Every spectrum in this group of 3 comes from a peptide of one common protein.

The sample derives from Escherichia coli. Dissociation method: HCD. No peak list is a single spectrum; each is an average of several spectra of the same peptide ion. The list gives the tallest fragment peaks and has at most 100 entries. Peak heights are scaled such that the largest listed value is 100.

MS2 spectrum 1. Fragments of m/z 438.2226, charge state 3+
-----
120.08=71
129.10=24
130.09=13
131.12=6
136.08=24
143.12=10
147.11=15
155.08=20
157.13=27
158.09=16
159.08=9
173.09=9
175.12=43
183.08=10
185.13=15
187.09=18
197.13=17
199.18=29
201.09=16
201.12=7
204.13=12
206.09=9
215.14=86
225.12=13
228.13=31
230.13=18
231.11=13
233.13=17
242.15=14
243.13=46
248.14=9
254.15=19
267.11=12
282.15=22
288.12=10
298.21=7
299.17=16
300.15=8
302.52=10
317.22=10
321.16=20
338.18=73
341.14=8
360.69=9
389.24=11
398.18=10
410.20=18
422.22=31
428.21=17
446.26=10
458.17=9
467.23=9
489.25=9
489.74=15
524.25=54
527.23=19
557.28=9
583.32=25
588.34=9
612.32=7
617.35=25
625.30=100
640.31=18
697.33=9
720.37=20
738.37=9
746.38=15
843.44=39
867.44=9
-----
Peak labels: 175.12: y1 +R; 338.18: y2 +Y; 467.23: y3 +E; 524.25: y4 +G; 625.30: y5 +T; 738.37: y6 +L; 201.09: b2 +EA; 300.15: b3 +V; 428.21: b4 +Q; 158.09: y1-NH3; 321.16: y2-NH3; 720.37: y6-H2O; 360.69: y6-H2O^2+; 867.44: y7-H2O; 183.08: b2-H2O; 282.15: b3-H2O; 410.20: b4-H2O; 557.28: b5-H2O; 173.09: a2; 159.08: TG internal; 197.13: LT-H2O internal; 215.14: LT internal; 228.13: VQ internal; 288.12: TGE internal; 299.17: AVQ internal; 120.08: imm F; 136.08: imm Y
Candidates, best first:
- EAVQFLTGEYR - 99%

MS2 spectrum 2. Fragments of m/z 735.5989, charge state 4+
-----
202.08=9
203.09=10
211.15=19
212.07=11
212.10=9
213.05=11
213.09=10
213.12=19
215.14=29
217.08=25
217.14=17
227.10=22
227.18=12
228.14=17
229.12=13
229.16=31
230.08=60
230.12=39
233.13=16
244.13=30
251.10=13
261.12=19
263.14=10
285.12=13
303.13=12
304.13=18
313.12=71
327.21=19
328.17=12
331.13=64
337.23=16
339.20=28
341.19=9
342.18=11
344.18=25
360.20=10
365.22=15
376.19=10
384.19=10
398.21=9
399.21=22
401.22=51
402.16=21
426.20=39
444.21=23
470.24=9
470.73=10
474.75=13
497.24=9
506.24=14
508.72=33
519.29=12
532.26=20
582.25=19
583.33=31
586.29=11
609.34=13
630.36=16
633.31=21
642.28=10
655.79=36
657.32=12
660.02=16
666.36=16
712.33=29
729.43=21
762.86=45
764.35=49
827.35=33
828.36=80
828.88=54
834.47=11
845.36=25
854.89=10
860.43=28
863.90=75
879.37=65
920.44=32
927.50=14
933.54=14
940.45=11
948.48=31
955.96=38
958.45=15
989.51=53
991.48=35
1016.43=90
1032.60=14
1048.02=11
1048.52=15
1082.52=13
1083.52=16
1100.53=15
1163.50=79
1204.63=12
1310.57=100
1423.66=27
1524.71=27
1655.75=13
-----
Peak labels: 401.22: y3 +PER; 532.26: y4 +M; 633.31: y5 +T; 764.35: y6 +M; 879.37: y7 +D; 1016.43: y8 +H; 508.72: y8^2+; 1163.50: y9 +F; 582.25: y9^2+; 1310.57: y10 +F; 655.79: y10^2+; 1423.66: y11 +I; 712.33: y11^2+; 1524.71: y12 +T; 762.86: y12^2+; 1655.75: y13 +M; 863.90: y14^2+ +A; 920.44: y15^2+ +L; 955.96: y16^2+ +A; 991.48: y17^2+ +A; 1048.02: y18^2+ +I; 230.08: b2 +DN; 331.13: b3 +T; 444.21: b4 +I; 845.36: b8; 958.45: b9 +I; 1100.53: b11 +AA; 384.19: y3-NH3; 854.89: y14-H2O^2+; 212.07: b2-H2O; 213.05: b2-NH3; 313.12: b3-H2O; 426.20: b4-H2O; 642.28: b6-H2O; 827.35: b8-H2O; 940.45: b9-H2O; 1082.52: b11-H2O; 202.08: a2; 303.13: a3; 203.09: AM internal; 215.14: TI internal; 217.08: SE internal; 227.10: PE internal; 304.13: AMT internal; 327.21: AALA internal; 402.16: SEGQ internal; 1048.52: y18^2+ isotope; 1083.52: b11-H2O isotope
Candidates, best first:
- DNTISEGQIAALAMTIFFHDMTMPER - 99%

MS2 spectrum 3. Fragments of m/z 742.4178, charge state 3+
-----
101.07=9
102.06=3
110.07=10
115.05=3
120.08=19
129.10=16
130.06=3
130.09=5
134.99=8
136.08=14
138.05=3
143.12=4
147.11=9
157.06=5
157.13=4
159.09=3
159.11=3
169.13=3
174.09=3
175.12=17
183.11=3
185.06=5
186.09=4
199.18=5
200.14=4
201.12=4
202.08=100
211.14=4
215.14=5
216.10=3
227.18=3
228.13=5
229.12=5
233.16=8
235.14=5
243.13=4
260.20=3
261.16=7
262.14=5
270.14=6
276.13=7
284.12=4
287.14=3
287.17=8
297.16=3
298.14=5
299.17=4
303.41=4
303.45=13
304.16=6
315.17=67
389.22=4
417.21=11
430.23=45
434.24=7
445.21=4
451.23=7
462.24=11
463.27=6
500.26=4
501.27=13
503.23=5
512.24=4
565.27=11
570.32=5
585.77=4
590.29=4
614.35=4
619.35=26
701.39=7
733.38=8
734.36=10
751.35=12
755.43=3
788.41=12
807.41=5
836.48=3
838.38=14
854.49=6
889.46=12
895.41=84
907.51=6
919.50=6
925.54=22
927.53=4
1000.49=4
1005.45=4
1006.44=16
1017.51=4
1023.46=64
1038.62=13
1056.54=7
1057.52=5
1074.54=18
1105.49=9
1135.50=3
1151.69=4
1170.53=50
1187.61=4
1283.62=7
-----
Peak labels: 147.11: y1 +K; 262.14: y2 +D; 430.23: y4 +PA; 501.27: y5 +A; 614.35: y6 +L; 701.39: y7 +S; 788.41: y8 +S; 889.46: y9 +T; 1017.51: y10 +Q; 1074.54: y11 +G; 1187.61: y12 +I; 243.13: b2 +EI; 755.43: b7; 854.49: b8 +V; 925.54: b9 +A; 463.27: b9^2+; 1038.62: b10 +I; 1151.69: b11 +I; 129.10: y1-H2O; 130.09: y1-NH3; 315.17: y3-H2O; 1000.49: y10-NH3; 500.26: y10-H2O^2+; 1056.54: y11-H2O; 1057.52: y11-NH3; 836.48: b8-H2O; 907.51: b9-H2O; 102.06: a1; 215.14: a2; 228.13: GVA internal; 284.12: PAD internal; 287.14: GQT internal; 299.17: IGQ internal; 101.07: imm Q
Candidates, best first:
- EIIKDVGVAIIGQTSSLAPADK - 99%

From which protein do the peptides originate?
Thymidine phosphorylase (deoA, P07650).

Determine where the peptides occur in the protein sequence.
DNTISEGQIAALAMTIFFHDMTMPER (31-56), EIIKDVGVAIIGQTSSLAPADK (144-165), EAVQFLTGEYR (258-268).

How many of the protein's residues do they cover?
59/440 residues (13%).